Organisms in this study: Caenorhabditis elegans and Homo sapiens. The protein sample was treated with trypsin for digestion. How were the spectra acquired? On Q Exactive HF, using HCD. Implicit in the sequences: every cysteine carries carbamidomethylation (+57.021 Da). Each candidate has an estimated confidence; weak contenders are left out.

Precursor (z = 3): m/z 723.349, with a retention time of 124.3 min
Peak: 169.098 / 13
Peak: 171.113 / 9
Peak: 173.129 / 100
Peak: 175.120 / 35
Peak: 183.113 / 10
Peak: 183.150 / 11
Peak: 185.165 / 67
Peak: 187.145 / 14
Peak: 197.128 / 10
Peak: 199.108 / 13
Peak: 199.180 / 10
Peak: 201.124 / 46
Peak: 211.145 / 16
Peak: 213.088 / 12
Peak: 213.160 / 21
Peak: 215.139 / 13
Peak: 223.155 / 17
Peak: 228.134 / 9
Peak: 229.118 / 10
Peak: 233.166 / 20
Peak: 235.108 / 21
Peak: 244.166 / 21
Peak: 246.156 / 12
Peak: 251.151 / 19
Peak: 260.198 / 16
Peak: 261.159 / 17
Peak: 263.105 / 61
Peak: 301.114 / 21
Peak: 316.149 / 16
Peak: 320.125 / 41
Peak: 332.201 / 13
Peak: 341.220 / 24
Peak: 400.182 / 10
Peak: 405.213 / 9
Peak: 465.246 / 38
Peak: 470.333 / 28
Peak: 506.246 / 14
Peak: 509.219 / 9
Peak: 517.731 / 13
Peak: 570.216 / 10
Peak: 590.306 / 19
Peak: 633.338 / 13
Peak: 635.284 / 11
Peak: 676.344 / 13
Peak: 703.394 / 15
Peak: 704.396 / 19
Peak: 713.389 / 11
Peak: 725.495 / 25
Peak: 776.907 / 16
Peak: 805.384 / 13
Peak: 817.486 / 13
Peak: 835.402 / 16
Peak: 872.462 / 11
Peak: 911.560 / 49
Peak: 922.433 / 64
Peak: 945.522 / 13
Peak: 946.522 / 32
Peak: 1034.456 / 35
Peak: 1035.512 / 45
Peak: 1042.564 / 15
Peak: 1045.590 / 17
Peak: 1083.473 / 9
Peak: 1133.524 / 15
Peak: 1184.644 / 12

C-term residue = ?
Arginine, i.e. R.

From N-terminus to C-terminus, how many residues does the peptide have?
The peptide has 19 residues.

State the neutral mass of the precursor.
2167.025 Da, which is the difference m/z − 1.00728 multiplied by 3.

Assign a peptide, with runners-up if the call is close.
HIVDPNENDVISISEAMER - very strong

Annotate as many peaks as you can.
922.433: y8; 1035.512: y9; 465.246: b4; 175.120: y1; 1034.456: b9; 251.151: b2; 223.155: a2; 835.402: y7; 1133.524: b10; 506.246: y4; 676.344: b6; 517.731: b9^2+; 805.384: b7; 635.284: y5; 570.216: int. PNEND; 509.219: b9-NH3^2+

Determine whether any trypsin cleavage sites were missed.
No site was missed.

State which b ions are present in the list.
b2, b4, b6, b7, b9 and b10.